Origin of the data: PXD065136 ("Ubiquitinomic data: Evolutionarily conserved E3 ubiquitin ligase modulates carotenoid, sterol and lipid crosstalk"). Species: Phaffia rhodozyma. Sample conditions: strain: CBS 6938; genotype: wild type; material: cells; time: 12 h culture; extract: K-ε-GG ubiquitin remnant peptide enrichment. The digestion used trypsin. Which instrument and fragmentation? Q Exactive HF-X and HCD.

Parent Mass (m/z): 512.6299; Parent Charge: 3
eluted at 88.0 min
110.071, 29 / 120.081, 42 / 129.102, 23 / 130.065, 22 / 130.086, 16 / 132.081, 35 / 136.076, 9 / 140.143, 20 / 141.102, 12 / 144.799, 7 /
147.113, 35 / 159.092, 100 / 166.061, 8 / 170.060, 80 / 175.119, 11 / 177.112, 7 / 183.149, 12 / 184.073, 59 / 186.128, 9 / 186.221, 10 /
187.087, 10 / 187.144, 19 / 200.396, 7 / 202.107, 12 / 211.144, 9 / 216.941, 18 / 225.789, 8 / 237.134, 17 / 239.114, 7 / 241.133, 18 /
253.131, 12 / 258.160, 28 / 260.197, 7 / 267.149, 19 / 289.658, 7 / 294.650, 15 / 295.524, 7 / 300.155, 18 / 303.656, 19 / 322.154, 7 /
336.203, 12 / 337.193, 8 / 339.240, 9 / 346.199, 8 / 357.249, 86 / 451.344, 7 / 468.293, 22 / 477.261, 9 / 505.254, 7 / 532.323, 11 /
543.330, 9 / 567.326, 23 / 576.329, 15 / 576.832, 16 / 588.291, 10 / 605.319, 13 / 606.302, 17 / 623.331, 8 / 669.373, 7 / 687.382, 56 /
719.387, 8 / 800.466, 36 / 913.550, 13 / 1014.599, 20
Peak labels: 110.07 [imm. H]; 129.10 [y1-18]; 130.09 [y1-17]; 147.11 [y1]; 159.09 [imm. W]; 183.15 [int(PL-28)]; 211.14 [int(PL)]; 237.13 [int(VH)]; 239.11 [int(HT)]; 258.16 [a2]; 260.20 [y2]; 336.20 [int(VVH)]; 339.24 [y3-18]; 357.25 [y3]; 543.33 [y4]; 567.33 [y10-18^2]; 576.33 [y10^2]; 576.83 [y10^2+i]; 605.32 [b5-18]; 623.33 [b5]; 669.37 [y6-18]; 687.38 [y6]; 800.47 [y7]; 913.55 [y8]; 1014.60 [y9]
Candidates, best first:
#1 WVVHTLLGSWPLK	confident
Modified residues: none
Molecular formula: C76H114N18O16
Theoretical neutral mass: 1534.8660 Da
Bond coverage: 9 of 12
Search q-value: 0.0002
Source protein: Dolichyldiphosphatase (A0A0F7SQ45)
Residues: 197-209
Taxon: Phaffia rhodozyma
Precursor neutral mass: 1534.868 Da
Order not shown by the fragments: W1-V3, G8-S9